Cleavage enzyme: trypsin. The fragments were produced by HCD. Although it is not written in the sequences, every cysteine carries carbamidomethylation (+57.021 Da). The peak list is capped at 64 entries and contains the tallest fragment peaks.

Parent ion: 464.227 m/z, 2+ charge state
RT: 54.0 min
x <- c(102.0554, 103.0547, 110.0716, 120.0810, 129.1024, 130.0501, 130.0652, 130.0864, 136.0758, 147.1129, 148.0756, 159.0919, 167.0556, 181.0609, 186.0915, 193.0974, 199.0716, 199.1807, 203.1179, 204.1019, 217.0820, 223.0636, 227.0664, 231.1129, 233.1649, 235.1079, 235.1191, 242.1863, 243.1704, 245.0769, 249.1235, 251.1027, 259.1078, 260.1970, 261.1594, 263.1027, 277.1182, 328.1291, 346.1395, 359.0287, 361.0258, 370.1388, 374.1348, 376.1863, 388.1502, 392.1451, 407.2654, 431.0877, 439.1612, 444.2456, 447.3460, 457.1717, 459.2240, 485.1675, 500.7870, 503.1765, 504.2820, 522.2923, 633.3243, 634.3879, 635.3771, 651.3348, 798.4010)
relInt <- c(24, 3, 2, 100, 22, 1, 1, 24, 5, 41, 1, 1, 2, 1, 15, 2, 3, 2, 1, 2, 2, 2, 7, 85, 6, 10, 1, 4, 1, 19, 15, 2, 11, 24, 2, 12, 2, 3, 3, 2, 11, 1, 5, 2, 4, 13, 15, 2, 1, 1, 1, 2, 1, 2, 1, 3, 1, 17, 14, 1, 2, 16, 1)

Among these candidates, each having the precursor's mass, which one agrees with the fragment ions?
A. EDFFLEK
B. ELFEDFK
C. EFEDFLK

Choice C, EFEDFLK. b and y ions matched: 4 for A, 2 for B and 7 for C.

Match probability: 0.99
Ion assignments: 120.0810 Imm-F | 147.1129 y_1 | 102.0554 a_1 | 130.0864 y_1-17 | 260.1970 y_2 | 129.1024 y_1-18 | 245.0769 internal-ED | 522.2923 y_4 | 651.3348 y_5 | 407.2654 y_3 | 249.1235 a_2 | 633.3243 y_5-18 | 392.1451 internal-FED | 263.1027 internal-DF | 259.1078 b_2-18 | 235.1079 internal-DF-28 | 227.0664 internal-ED-18 | 233.1649 internal-FL-28 | 374.1348 internal-FED-18 | 242.1863 y_2-18 | 388.1502 b_3-18 | 503.1765 b_4-18 | 277.1182 b_2 | 261.1594 internal-FL | 376.1863 internal-DFL | 217.0820 internal-ED-28 | 243.1704 y_2-17 | 504.2820 y_4-18 | 798.4010 y_6